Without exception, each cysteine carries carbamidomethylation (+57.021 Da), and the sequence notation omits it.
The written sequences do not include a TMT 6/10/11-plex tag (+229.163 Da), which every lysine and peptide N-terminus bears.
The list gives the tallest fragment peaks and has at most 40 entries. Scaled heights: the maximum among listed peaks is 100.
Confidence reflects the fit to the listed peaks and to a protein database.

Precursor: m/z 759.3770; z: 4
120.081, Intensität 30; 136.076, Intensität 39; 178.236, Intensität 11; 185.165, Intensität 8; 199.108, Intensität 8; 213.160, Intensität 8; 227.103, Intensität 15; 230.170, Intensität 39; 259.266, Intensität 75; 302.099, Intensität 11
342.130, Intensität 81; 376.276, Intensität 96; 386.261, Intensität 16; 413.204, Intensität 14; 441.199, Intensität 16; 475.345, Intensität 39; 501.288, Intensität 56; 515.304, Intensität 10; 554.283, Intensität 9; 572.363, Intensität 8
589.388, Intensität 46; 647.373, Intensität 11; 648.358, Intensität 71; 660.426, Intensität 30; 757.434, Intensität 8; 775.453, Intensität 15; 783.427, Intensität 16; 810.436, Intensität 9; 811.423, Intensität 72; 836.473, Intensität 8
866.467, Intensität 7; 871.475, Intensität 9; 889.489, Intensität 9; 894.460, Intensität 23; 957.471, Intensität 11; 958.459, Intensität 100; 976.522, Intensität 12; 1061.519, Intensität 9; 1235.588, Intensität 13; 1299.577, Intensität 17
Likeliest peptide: GVN[Deamidated]FYM[Oxidation]PEDVLVADDFSNDANVK [very high, 99%]
Mods: deamidation on N3 and oxidation on M6
Molecular formula: C129[13C]8H206N28[15N]2O45S
Monoisotopic mass: 3033.4683 Da
Precursor error: +3.5 ppm
Explained intensity: 83%
Species: Bacillus subtilis
Order not shown by the fragments: G1-V2, P7-D9, V10-F16
Fragment ions:
120.081, Intensität 30 <imm F>; 136.076, Intensität 39 <imm Y>; 178.236, Intensität 11 <n/a>; 185.165, Intensität 8 <int VL-CO>; 199.108, Intensität 8 <int PE-CO>; 213.160, Intensität 8 <int VL>; 227.103, Intensität 15 <int PE>; 230.170, Intensität 39 <tag ion>; 259.266, Intensität 75 <n/a>; 302.099, Intensität 11 <int ADD>
342.130, Intensität 81 <int PED>; 376.276, Intensität 96 <y1>; 386.261, Intensität 16 <b2>; 413.204, Intensität 14 <n/a>; 441.199, Intensität 16 <int PEDV>; 475.345, Intensität 39 <y2>; 501.288, Intensität 56 <b3>; 515.304, Intensität 10 <n/a>; 554.283, Intensität 9 <int PEDVL>; 572.363, Intensität 8 <y3-NH3>
589.388, Intensität 46 <y3>; 647.373, Intensität 11 <n/a>; 648.358, Intensität 71 <b4>; 660.426, Intensität 30 <y4>; 757.434, Intensität 8 <n/a>; 775.453, Intensität 15 <y5>; 783.427, Intensität 16 <a5>; 810.436, Intensität 9 <n/a>; 811.423, Intensität 72 <b5>; 836.473, Intensität 8 <n/a>
866.467, Intensität 7 <n/a>; 871.475, Intensität 9 <n/a>; 889.489, Intensität 9 <y6>; 894.460, Intensität 23 <b6-CH4SO>; 957.471, Intensität 11 <n/a>; 958.459, Intensität 100 <b6>; 976.522, Intensität 12 <y7>; 1061.519, Intensität 9 <n/a>; 1235.588, Intensität 13 <b9-CH4SO>; 1299.577, Intensität 17 <b9>

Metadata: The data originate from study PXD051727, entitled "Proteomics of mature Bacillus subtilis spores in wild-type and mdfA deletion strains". Sample from Bacillus subtilis PY79. Sample details: strain: PY79; material: mature spores; extract: high pH reversed-phase peptide fraction; fraction: 2. Digestion: trypsin. Source instrument: Orbitrap Fusion.